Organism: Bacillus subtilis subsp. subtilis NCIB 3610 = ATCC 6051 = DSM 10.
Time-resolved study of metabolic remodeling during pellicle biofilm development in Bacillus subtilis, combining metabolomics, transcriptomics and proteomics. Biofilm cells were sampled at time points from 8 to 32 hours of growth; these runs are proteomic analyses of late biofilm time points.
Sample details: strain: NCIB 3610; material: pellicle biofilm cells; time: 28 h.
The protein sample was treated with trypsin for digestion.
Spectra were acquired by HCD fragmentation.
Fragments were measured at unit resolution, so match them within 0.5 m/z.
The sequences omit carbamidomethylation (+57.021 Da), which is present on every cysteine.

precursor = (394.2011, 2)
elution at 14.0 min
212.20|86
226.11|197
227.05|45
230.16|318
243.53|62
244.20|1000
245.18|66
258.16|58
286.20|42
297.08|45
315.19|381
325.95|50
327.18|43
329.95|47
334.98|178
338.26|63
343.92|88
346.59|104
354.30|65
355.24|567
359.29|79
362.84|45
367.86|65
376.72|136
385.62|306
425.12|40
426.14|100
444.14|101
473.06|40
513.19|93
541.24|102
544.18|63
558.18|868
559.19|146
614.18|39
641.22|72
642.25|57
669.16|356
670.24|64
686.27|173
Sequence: TQNEAPK
ID confidence: 99%
Competing matches: n/a
Modifications: none; Formula: C32H54N10O13; Calculated monoisotopic mass: 786.3872 Da; Precursor error: +0.6 ppm; Intensity explained: 62%; Species: Bacillus subtilis; Neutral mass: 786.388 Da
Annotation:
- y2 +PK, 244.20
- y3 +A, 315.19
- y4 +E, 444.14
- y5 +N, 558.18
- y6 +Q, 686.27
- b2 +TQ, 230.16
- b4 +NE, 473.06
- b5 +A, 544.18
- b6 +P, 641.22
- y2-18, 226.11
- y3-18, 297.08
- y4-18, 426.14
- y5-17, 541.24
- y6(2+) or b3, 343.92
- p-18(2+), 385.62
- y5 iso1, 559.19